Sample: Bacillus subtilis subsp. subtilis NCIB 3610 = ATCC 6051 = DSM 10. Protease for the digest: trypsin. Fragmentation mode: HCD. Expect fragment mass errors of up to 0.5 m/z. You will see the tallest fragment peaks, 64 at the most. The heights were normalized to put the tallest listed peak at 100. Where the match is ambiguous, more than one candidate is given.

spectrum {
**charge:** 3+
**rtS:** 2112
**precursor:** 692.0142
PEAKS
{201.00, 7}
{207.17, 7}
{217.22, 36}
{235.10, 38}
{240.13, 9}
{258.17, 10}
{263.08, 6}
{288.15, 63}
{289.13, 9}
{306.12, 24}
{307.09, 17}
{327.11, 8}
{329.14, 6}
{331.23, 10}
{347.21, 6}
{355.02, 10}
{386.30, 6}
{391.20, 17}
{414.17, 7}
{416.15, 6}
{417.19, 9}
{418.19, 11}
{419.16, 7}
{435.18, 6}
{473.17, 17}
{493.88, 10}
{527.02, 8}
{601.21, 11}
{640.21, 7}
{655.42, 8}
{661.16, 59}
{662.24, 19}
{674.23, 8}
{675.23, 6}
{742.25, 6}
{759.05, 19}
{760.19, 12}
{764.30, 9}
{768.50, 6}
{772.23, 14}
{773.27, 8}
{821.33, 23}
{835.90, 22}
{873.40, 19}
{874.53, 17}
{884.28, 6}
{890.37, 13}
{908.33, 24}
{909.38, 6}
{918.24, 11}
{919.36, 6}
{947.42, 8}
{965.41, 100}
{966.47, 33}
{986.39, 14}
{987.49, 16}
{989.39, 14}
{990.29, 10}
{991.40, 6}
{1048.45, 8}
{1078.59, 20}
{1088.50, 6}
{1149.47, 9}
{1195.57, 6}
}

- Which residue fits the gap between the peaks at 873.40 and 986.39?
  The step is 112.99; leucine or isoleucine (L/I) has residue mass 113.08 and matches it.

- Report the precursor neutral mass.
  2073.021 Da, from (m/z − 1.00728) × 3.

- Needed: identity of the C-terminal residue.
  Lysine, symbol K.

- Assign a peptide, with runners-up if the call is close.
  AFKPNDSILVAEQPEQC(+57.02)K 99%

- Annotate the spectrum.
  661.16: y5, 662.24: y5 iso1, 759.05: y13^2+, 873.40: b8, 307.09: y2, 986.39: b9, 989.39: y8, 772.23: y6-17, 418.19: y3-17, 601.21: y10^2+, 918.24: y7, 493.88: b9^2+, 331.23: y5^2+, 990.29: y8 iso1, 417.19: y3-18, 773.27: y6-17 iso1, 201.00: b2-18, 329.14: b3-18, 884.28: b16^2+, 416.15: a4, 435.18: y3, 1088.50: y9, 347.21: b3, 742.25: b7-18

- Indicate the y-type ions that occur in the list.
  y2, y3, y5, y7, y8, y9, y10 and y13.

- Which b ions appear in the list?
  b3, b8, b9 and b16.

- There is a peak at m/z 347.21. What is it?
  The peak at m/z 347.21 belongs to b3, i.e. the first 3 residues (AFK), charge 1+.

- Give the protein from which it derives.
  Uncharacterized protein YyaL (yyaL, P37512), residues 627 to 644.